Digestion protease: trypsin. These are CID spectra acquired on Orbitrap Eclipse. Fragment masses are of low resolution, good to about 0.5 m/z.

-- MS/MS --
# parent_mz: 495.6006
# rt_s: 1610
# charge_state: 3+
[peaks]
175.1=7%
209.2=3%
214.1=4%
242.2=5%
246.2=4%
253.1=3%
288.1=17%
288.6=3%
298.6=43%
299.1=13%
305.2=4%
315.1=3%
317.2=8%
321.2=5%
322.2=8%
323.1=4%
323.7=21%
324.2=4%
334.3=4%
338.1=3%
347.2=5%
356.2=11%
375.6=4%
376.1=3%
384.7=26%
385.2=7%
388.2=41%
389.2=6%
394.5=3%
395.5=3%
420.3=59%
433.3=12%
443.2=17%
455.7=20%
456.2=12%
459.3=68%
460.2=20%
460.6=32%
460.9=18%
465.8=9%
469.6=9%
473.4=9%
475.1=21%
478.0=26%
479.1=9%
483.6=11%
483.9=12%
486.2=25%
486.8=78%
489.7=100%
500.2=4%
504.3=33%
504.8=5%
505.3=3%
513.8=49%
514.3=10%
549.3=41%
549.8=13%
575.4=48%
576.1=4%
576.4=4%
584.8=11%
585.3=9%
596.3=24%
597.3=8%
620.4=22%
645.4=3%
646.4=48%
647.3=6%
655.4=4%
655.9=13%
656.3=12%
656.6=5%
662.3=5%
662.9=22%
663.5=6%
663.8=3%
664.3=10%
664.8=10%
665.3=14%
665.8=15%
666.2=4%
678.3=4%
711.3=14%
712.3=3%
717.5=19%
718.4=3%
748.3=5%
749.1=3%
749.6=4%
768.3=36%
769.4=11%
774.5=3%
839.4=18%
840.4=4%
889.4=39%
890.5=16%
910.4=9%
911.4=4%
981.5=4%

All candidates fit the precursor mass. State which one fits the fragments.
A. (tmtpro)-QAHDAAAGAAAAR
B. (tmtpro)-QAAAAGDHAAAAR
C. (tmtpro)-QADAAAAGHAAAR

Final answer: B, (tmtpro)-QAAAAGDHAAAAR. b and y ions matched to peaks: 14 for A, 28 for B and 11 for C.

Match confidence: 99%
Peak identities: 175.1: y1, 246.2: y2, 317.2: y3, 388.2: y4, 459.3: y5, 596.3: y6, 298.6: y6++, 711.3: y7, 356.2: y7++, 768.3: y8, 384.7: y8++, 839.4: y9, 420.3: y9++, 910.4: y10, 455.7: y10++, 981.5: y11, 433.3: b1, 504.3: b2, 575.4: b3, 646.4: b4, 717.5: b5, 774.5: b6, 889.4: b7, 513.8: b8++, 549.3: b9++, 584.8: b10++, 620.4: b11++, 655.9: b12++, 489.7: prec-H2O+++, 389.2: y4 isotope, 460.2: y5 isotope, 597.3: y6 isotope, 647.3: b4 isotope, 712.3: y7 isotope, 718.4: b5 isotope, 769.4: y8 isotope, 840.4: y9 isotope, 890.5: b7 isotope, 911.4: y10 isotope